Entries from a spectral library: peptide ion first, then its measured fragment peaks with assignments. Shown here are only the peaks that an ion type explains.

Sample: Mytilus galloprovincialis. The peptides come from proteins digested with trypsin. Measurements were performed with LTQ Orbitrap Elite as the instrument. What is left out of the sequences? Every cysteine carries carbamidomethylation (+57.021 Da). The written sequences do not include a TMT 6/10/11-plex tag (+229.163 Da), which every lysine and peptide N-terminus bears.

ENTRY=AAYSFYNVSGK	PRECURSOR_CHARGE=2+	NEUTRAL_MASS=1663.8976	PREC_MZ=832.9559
Mz 230.170 Int 100 [cleaved tag]; Mz 372.244 Int 47 [b(2)]; Mz 1046.510 Int 45 [b(7)]; Mz 535.306 Int 38 [b(3)]; Mz 301.207 Int 37 [b(1)];
Mz 622.338 Int 35 [b(4)]; Mz 520.328 Int 32 [y(3)]; Mz 932.466 Int 30 [b(6)]; Mz 769.407 Int 23 [b(5)]; Mz 273.212 Int 20 [a(1)];
Mz 741.410 Int 16 [a(5)]; Mz 733.436 Int 15 [y(5)]; Mz 896.500 Int 14 [y(6)]; Mz 376.275 Int 12 [y(1)]; Mz 433.296 Int 12 [y(2)];
Mz 344.248 Int 12 [a(2)]; Mz 136.075 Int 12 [Imm-Y]; Mz 619.397 Int 11 [y(4)]; Mz 1130.601 Int 11 [y(8)]; Mz 1043.569 Int 10 [y(7)];
Mz 904.468 Int 9 [a(6)]; Mz 507.311 Int 8 [a(3)]
Assignment confidence: near certain, 99%